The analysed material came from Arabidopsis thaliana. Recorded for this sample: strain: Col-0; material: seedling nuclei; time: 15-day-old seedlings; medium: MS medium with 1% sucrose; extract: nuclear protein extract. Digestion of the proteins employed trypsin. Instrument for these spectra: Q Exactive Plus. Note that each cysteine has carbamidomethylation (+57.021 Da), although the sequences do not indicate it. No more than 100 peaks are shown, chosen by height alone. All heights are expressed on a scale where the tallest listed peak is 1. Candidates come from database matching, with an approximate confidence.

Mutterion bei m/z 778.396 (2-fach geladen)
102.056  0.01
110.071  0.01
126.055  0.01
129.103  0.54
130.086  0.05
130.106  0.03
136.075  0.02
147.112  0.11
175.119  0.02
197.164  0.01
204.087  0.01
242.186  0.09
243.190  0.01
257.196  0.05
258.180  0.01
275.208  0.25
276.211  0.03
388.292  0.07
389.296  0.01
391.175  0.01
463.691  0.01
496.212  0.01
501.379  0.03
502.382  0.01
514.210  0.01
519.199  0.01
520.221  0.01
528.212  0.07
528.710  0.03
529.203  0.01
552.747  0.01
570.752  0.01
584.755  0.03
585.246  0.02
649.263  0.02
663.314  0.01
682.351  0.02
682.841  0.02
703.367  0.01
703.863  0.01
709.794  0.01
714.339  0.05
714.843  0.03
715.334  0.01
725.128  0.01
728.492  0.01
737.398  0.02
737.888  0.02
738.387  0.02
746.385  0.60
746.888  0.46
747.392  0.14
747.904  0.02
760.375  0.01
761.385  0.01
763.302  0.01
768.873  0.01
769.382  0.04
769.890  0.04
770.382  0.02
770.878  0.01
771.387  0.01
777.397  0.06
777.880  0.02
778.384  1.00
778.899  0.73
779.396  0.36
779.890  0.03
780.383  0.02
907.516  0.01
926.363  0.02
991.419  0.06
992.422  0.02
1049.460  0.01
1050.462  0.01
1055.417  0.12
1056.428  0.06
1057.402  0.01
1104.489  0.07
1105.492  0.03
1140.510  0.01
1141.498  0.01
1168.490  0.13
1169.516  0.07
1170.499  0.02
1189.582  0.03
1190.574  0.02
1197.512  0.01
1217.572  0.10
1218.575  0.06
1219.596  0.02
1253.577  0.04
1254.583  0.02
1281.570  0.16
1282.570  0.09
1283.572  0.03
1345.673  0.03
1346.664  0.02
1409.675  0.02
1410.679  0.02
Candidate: SM(+15.99)REEGGYEIIKK
Conf.: 99%
Modified residues: oxidation on M2
Intensity explained: 34%
Backbone bonds with an ion: 9 of 12
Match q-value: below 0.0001
Order not fixed by the main ion series: S1-R3
Assigned peaks: 147.11 is y1, 275.21 is y2, 388.29 is y3, 501.38 is y4, 907.52 is y8, 391.18 is b3, 520.22 is b4, 649.26 is b5, 763.30 is b7, 926.36 is b8, 463.69 is b8++, 1055.42 is b9, 528.21 is b9++, 1168.49 is b10, 584.76 is b10++, 1281.57 is b11, 1409.68 is b12, 129.10 is y1-H2O, 130.09 is y1-NH3, 257.20 is y2-H2O, 258.18 is y2-NH3, 991.42 is b9-CH4SO, 519.20 is b9-H2O++, 1345.67 is b12-CH4SO, 1253.58 is a11, 769.38 is parent-H2O++, 769.89 is parent-NH3++, 102.06 is E immonium, 136.08 is Y immonium, 130.11 is y1-H2O isotope, 276.21 is y2 isotope, 389.30 is y3 isotope, 502.38 is y4 isotope, 528.71 is b9++ isotope, 992.42 is b9-CH4SO isotope, 1056.43 is b9 isotope, 1254.58 is a11 isotope, 1282.57 is b11 isotope, 1283.57 is b11 2nd isotope, 1410.68 is b12 isotope